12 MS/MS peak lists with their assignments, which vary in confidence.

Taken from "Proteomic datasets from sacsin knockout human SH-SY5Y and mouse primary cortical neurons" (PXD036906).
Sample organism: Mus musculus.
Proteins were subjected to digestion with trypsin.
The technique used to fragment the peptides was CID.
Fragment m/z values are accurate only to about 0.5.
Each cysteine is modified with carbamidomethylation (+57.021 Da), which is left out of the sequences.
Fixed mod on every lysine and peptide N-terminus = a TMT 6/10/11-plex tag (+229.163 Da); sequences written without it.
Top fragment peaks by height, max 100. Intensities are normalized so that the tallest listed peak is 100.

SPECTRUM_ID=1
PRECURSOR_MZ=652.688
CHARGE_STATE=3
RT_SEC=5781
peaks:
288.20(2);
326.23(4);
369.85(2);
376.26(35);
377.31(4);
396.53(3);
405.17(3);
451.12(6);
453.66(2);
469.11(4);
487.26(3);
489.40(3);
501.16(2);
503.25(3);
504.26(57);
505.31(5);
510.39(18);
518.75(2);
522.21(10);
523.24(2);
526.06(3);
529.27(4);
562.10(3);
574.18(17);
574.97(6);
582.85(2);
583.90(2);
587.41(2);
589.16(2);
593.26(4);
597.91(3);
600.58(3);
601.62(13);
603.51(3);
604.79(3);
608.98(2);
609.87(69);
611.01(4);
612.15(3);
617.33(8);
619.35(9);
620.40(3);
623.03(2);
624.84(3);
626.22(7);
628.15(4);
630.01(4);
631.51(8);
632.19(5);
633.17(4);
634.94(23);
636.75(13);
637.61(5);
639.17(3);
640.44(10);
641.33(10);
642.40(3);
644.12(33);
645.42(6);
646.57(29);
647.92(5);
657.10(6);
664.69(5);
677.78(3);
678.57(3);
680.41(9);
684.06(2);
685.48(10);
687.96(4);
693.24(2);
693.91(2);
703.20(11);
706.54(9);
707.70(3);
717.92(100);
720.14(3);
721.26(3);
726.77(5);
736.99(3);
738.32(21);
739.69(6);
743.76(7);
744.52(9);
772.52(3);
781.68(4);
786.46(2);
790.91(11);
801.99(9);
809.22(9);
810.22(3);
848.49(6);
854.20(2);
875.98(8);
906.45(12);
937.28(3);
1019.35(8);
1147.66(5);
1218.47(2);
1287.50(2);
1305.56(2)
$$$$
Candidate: SEFSPELQASFQK
Confidence in the match: high
Not ruled out: -
Annotation: 717.92 = b11-H2O^2, 609.87 = b9^2, 504.26 = y2, 376.26 = y1, 644.12 = b10-H2O^2, 738.32 = y4, 510.39 = b7^2, 574.18 = b8^2, 906.45 = b6, 790.91 = b12^2, 809.22 = y5, 680.41 = b4, 1019.35 = b7, 505.31 = y2 isotope, 1147.66 = b8, 593.26 = b3, 377.31 = y1 isotope, 810.22 = y5 isotope, 1218.47 = b9, 1305.56 = b10

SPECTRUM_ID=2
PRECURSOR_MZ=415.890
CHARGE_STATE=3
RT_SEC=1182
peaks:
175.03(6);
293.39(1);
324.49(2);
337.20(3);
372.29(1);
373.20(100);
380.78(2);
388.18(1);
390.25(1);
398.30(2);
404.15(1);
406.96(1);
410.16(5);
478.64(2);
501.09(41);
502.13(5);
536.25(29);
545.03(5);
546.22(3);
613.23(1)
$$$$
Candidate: none found

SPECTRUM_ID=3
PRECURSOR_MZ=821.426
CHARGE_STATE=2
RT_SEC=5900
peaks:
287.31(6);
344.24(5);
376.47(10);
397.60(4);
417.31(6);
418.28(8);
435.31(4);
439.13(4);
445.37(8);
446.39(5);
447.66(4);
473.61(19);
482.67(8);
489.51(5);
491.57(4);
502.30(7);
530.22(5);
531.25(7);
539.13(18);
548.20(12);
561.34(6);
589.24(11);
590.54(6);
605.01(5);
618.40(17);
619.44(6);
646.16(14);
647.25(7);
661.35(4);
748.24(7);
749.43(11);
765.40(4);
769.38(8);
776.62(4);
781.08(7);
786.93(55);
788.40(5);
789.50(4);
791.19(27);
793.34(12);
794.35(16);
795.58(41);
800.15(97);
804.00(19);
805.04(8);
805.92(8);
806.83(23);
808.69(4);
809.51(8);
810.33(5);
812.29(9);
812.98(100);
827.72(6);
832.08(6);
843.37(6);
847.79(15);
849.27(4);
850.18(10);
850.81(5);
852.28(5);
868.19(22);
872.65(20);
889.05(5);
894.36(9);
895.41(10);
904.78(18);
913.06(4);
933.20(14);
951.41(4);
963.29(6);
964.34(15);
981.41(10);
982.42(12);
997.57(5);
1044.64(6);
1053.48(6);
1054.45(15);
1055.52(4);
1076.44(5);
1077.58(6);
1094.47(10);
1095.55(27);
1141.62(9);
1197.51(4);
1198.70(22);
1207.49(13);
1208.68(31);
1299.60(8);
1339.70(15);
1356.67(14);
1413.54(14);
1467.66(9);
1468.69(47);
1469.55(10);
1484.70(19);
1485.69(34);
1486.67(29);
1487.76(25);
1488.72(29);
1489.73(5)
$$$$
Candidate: GGTGSGFTSLLMER
Confidence in the match: high
Not ruled out: -
Annotation: 618.40 = a6, 646.16 = b6, 1207.49 = b11, 793.34 = b7, 548.20 = y4, 589.24 = b5, 1094.47 = b10, 981.41 = b9, 812.29 = parent-H2O^2, 894.36 = b8, 1467.66 = b13, 445.37 = b3, 531.25 = y4-NH3, 748.24 = y6, 647.25 = b6 isotope, 502.30 = b4, 561.34 = a5, 1053.48 = y9, 530.22 = y4-H2O, 1076.44 = b10-H2O, 344.24 = b2, 661.35 = y5, 1197.51 = y11, 765.40 = a7, 435.31 = y3

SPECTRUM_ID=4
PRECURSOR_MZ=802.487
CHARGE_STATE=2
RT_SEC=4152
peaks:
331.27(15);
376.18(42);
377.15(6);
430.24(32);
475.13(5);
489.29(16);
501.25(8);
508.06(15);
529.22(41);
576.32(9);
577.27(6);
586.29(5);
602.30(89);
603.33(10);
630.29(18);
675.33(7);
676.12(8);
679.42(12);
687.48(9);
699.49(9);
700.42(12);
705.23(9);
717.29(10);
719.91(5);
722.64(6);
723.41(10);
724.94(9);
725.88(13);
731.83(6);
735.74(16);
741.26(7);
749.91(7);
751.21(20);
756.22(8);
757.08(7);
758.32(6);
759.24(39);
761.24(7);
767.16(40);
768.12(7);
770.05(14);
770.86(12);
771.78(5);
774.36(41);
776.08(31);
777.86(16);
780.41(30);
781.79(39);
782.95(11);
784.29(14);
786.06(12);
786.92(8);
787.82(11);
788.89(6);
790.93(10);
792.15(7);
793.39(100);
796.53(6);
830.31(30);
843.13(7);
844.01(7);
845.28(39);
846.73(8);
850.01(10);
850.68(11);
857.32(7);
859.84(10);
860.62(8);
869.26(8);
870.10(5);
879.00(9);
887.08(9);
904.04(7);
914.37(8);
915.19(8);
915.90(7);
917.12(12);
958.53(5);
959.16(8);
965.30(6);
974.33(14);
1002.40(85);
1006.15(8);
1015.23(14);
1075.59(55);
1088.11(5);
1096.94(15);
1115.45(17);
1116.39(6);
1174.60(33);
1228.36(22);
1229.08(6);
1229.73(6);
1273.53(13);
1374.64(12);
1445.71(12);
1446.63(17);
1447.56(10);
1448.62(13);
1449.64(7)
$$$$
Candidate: TVVTEAGN[+0.9840]LLK
Confidence in the match: high
Not ruled out: -
Annotation: 793.39 = parent-H2O^2, 602.30 = y3, 1002.40 = b8, 1075.59 = y8, 376.18 = y1, 774.36 = y5, 529.22 = b3, 845.28 = y6, 759.24 = b5, 1174.60 = y9, 430.24 = b2, 830.31 = b6, 630.29 = b4, 1115.45 = b9, 489.29 = y2, 974.33 = y7 or a8, 1273.53 = y10, 700.42 = y4-NH3, 603.33 = y3 isotope, 717.29 = y4, 501.25 = a3, 741.26 = b5-H2O, 377.15 = y1 isotope, 1116.39 = b9 isotope

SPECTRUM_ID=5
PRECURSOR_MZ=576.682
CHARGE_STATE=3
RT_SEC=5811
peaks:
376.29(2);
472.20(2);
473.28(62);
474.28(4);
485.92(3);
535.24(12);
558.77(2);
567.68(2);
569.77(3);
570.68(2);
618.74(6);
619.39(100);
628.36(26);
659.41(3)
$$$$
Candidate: ELLQEAGVSVPK
Confidence in the match: fairly high
Not ruled out: -
Annotation: 619.39 = b10-H2O^2, 473.28 = y2, 628.36 = b10^2, 535.24 = b8^2, 474.28 = y2 isotope, 569.77 = b9-H2O^2, 659.41 = y4, 485.92 = b7^2, 472.20 = b2, 376.29 = y1

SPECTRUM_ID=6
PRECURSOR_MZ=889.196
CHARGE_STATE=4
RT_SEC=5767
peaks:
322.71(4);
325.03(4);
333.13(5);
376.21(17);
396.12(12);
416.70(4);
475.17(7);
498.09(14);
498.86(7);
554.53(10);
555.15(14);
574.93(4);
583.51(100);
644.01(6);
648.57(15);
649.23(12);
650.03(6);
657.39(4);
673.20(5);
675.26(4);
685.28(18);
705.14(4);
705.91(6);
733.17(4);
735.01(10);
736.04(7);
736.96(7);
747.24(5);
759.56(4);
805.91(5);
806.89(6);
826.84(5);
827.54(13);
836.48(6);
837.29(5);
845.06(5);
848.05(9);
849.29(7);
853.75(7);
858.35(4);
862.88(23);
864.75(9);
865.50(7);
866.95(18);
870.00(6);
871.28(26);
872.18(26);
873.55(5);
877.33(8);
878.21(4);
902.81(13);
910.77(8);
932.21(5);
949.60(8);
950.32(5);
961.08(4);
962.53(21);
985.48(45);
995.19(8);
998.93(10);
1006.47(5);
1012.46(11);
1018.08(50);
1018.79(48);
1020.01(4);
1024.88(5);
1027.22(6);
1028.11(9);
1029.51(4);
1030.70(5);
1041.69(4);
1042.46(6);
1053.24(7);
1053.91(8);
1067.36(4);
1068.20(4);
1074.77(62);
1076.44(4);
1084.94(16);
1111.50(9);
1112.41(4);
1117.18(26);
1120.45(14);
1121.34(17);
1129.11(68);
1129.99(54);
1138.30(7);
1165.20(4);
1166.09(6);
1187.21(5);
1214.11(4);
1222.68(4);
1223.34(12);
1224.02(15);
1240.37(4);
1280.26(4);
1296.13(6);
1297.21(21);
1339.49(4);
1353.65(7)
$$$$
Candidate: CAN[+0.9840]CPYLGMPAFKPGEQVLLSNSNLQDA
Confidence in the match: low
Not ruled out: CANCPYLGMPAFKPGEQVLLSN[+0.9840]SNLQDA, very low
Annotation (first sequence): 1129.11 = y19^2, 1074.77 = y10, 985.48 = b13^2, 1297.21 = b19^2, 962.53 = y16-H2O^2, 1223.34 = y21^2, 1353.65 = b20^2, 333.13 = y3

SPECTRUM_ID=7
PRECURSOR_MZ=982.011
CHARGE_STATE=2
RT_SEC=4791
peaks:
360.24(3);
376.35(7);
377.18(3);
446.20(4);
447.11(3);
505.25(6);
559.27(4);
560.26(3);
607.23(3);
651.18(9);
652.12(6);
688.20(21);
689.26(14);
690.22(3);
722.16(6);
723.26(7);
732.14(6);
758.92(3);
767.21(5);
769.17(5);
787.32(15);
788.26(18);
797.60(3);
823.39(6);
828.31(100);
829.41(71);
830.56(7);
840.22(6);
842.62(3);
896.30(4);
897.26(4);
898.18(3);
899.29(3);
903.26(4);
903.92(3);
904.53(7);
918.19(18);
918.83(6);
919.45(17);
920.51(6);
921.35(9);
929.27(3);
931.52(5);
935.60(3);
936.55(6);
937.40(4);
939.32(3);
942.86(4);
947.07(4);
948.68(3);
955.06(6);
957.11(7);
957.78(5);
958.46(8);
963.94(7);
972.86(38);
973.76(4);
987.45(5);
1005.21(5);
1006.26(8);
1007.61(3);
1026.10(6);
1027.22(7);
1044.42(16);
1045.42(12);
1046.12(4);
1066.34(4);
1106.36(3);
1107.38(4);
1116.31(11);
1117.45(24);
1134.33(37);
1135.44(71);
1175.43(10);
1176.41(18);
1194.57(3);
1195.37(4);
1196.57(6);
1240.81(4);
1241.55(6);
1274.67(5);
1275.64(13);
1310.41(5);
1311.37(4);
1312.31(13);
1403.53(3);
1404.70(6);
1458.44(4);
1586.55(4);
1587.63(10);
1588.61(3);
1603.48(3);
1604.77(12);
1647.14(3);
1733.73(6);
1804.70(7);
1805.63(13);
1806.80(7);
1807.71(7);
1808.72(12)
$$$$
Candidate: SEIEVMSEPPEEK at M+1
Confidence in the match: high
Not ruled out: -
Annotation: 828.31 = y5, 972.86 = parent-H2O^2, 1134.33 = b8, 688.20 = b4, 1044.42 = y7, 787.32 = b5, 1045.42 = y7 isotope, 1116.31 = b8-H2O, 1175.43 = y8, 505.25 = y2, 823.39 = y12^2, 987.45 = b7-H2O, 446.20 = b2, 559.27 = b3, 1586.55 = b12, 1403.53 = y10, 939.32 = y6-H2O

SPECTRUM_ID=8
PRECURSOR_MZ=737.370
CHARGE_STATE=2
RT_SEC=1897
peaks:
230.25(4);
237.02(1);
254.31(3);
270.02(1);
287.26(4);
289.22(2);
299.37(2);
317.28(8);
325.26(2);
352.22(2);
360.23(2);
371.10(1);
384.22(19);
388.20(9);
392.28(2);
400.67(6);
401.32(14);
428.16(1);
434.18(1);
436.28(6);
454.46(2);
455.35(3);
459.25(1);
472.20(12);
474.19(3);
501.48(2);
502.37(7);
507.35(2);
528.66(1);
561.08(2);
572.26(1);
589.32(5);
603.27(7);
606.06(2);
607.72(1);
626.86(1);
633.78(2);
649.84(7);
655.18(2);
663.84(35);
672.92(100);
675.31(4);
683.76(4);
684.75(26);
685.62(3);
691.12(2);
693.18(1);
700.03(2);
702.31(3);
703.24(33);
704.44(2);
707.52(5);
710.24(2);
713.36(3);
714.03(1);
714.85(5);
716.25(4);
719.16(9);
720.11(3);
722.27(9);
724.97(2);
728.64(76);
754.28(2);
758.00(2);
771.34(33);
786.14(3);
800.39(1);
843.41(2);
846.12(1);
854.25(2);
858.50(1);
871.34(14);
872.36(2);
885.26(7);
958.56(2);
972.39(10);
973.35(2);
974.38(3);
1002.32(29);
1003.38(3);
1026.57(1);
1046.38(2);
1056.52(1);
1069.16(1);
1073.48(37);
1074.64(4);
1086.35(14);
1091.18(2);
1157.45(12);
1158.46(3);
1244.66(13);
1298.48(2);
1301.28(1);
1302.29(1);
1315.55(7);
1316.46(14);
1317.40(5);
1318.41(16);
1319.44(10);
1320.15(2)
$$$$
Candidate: SANSNPAMAPRE
Confidence in the match: high
Not ruled out: -
Annotation: 728.64 = parent-H2O^2, 1073.48 = b9, 663.84 = b11^2, 703.24 = b5, 771.34 = y7, 1002.32 = b8, 384.22 = y3-NH3, 1086.35 = y10, 871.34 = b7, 401.32 = y3, 1157.45 = y11, 472.20 = y4, 972.39 = y9, 388.20 = b2, 317.28 = b1, 885.26 = y8, 502.37 = b3, 603.27 = y5, 589.32 = b4, 675.31 = a5, 1074.64 = b9 isotope, 974.38 = a8, 1158.46 = y11 isotope, 1003.38 = b8 isotope, 474.19 = a3, 704.44 = b5 isotope, 360.23 = a2, 289.22 = a1, 872.36 = b7 isotope, 973.35 = y9 isotope

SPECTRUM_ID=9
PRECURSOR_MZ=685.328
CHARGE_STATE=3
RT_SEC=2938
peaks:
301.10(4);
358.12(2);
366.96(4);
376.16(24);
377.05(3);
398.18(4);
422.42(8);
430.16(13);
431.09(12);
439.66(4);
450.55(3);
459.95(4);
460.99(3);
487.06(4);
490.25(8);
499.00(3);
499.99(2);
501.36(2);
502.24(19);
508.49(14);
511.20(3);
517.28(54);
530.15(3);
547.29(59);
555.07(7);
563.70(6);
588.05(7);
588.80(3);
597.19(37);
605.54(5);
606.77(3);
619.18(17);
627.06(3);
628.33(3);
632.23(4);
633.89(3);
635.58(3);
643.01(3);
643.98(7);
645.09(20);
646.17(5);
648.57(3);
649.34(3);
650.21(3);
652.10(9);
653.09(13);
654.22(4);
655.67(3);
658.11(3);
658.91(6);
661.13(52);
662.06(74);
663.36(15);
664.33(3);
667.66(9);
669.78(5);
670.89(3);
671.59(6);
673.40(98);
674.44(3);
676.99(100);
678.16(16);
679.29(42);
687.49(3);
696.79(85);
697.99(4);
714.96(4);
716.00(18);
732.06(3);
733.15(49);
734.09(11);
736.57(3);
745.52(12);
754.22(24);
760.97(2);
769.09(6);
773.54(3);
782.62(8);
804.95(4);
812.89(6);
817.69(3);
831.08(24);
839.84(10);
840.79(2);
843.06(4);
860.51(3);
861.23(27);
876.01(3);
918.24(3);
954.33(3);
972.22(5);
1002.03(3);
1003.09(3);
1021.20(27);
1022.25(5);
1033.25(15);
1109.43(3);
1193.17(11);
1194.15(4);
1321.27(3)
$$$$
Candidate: SISCPSCN[+0.9840]GQADGNK
Confidence in the match: fairly high
Not ruled out: SISCPSCNGQ[+0.9840]ADGNK, very low
Annotation (first sequence): 676.99 = b4, 696.79 = b11^2, 662.06 = y4, 547.29 = y3, 517.28 = y8^2, 661.13 = b10^2, 733.15 = y5, 679.29 = parent-H2O^3, 597.19 = y9^2 or b9^2, 861.23 = y6 or b6, 1021.20 = b7, 376.16 = y1, 754.22 = b12^2, 645.09 = y4-NH3, 502.24 = b7-H2O^2, 678.16 = b4 isotope, 1033.25 = y8, 508.49 = y8-NH3^2 or y8-H2O^2, 430.16 = b2, 1193.17 = b9 or y9, 734.09 = y5 isotope, 839.84 = b14^2, 652.10 = b10-H2O^2, 782.62 = b13^2, 490.25 = y2, 769.09 = y12^2, 1022.25 = b7 isotope, 646.17 = y4-NH3 isotope, 918.24 = y7, 1321.27 = b10, 377.05 = y1 isotope

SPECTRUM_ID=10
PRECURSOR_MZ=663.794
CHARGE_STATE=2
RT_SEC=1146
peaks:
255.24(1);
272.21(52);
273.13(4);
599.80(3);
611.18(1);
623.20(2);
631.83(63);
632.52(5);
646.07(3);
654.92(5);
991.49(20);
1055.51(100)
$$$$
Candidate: NMM[+31.9898]AACDPR
Confidence in the match: very low
Not ruled out: NM[+31.9898]MAACDPR, very low
Annotation (first sequence): 1055.51 = b7, 272.21 = y2, 654.92 = parent-H2O^2, 255.24 = y2-NH3

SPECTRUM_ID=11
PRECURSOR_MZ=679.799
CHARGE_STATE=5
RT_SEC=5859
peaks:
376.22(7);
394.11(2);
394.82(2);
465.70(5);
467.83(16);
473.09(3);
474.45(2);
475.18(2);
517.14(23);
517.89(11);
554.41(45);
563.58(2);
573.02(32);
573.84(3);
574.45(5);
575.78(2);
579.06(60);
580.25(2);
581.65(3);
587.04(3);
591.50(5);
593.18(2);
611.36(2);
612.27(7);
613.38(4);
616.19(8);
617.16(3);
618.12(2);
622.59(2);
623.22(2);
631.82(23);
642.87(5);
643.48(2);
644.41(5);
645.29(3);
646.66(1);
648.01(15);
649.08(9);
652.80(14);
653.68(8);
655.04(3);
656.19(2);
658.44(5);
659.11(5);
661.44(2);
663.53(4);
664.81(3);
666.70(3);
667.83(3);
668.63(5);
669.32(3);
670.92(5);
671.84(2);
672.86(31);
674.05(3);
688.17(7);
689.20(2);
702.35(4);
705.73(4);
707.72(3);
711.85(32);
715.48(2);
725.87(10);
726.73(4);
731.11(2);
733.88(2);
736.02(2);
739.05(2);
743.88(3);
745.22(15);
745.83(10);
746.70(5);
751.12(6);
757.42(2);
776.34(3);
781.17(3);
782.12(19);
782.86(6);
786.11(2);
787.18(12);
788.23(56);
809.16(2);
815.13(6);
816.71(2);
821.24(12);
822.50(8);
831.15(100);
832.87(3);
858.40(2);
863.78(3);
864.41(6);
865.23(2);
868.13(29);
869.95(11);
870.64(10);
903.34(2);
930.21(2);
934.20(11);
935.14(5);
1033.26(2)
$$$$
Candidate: EESLVFVQTDKPIYKPEQTVK
Confidence in the match: high
Not ruled out: -
Annotation: 831.15 = y10^2, 788.23 = y14^3, 554.41 = y10^3, 711.85 = y12^3, 868.13 = b11^2, 467.83 = b6^2, 821.24 = y15^3, 745.83 = y13^3, 725.87 = y8^2, 376.22 = y1

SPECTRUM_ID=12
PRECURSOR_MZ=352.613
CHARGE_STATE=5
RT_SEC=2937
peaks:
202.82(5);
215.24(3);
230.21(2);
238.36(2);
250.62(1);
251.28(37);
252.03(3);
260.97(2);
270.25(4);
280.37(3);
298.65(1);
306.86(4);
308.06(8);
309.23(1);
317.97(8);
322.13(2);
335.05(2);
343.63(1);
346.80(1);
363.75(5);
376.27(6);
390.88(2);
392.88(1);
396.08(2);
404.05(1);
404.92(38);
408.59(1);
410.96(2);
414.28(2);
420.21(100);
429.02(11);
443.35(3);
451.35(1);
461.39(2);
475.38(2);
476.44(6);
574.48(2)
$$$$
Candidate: RN[+0.9840]GLHLPEHVK
Confidence in the match: fairly high
Not ruled out: -
Annotation: 420.21 = y5^2 or y9^3, 404.92 = b5^2, 251.28 = b2^2, 429.02 = b9^3, 317.97 = y6^3, 308.06 = b6^3, 376.27 = y1, 476.44 = y6^2, 574.48 = b8^2, 461.39 = b6^2